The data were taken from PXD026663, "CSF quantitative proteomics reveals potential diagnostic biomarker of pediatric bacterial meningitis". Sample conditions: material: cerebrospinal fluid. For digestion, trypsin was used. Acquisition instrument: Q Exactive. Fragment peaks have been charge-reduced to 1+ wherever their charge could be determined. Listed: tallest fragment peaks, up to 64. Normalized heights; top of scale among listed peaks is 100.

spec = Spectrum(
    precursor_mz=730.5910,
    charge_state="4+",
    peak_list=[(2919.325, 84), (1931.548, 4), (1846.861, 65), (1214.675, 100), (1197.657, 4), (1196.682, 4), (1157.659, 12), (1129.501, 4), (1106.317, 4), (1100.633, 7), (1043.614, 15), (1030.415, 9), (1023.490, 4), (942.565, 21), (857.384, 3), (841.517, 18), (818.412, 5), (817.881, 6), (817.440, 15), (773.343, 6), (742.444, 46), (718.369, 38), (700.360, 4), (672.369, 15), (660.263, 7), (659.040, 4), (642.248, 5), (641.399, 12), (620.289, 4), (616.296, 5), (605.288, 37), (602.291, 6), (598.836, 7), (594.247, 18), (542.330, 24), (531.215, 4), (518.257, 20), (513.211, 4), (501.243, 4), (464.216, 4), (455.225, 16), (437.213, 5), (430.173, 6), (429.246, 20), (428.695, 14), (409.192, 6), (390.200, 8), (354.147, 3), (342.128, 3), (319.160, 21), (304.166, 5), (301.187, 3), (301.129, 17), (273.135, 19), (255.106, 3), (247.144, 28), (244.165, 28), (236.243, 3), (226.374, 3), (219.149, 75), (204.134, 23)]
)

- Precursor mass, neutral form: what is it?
  2918.335 Da, obtained as 4 × (m/z − 1.00728).

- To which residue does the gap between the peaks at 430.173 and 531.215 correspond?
  The interval measures 101.042 and matches threonine (T), residue mass 101.048.

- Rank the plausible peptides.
  NWETEITAQPDGGKTENC(+57.02)AVLSGAAN(+0.98)GK (confidence 0.99)

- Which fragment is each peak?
  y2 204.13, a2 273.14, b2 301.13, y3 319.16, y4 390.20, b3 430.17, internal PDGGK 455.23, b4-H2O 513.21, y6 518.26, b4 531.22, y7 605.29, y19+++ 616.30, b5-H2O 642.25, b5 660.26, y8-H2O 700.36, y8 718.37, b6 773.34, y9 817.44, y17++ 817.88, y21++ 1023.49, y19 1846.86, precursor 2919.33